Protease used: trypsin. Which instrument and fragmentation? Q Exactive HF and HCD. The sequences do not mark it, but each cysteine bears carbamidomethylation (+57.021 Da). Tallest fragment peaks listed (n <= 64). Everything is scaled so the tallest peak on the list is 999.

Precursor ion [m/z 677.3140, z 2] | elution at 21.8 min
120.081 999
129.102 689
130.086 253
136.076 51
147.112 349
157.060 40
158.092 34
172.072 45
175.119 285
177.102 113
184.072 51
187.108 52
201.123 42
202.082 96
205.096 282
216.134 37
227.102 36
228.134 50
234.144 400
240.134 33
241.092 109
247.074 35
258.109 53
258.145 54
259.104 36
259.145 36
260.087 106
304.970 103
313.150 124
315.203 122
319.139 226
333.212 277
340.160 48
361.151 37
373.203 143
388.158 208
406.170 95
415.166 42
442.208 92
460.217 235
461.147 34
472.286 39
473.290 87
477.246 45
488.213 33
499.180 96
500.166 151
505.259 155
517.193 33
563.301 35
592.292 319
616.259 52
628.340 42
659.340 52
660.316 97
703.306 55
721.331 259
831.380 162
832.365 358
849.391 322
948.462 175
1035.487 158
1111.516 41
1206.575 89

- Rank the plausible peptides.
  * FGNSVQESGDVSK (confident, 99%)

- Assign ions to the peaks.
  120.081 imm F
129.102 y(1)-H2O
130.086 y(1)-NH3
147.112 y(1)
172.072 GN internal
177.102 a(2)
184.072 NS-H2O internal
187.108 SV internal
202.082 NS internal
205.096 b(2)
216.134 y(2)-H2O
228.134 VQ internal
234.144 y(2)
241.092 GNS-H2O internal
258.109 QE internal
259.104 GNS internal
260.087 SGD internal
315.203 y(3)-H2O
319.139 b(3)
333.212 y(3)
388.158 b(4)-H2O
406.170 b(4)
488.213 b(5)-NH3
505.259 y(5)
592.292 y(6)
721.331 y(7)
831.380 y(8)-H2O
832.365 y(8)-NH3
849.391 y(8)
948.462 y(9)
1035.487 y(10)

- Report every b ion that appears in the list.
  b2, b3 and b4.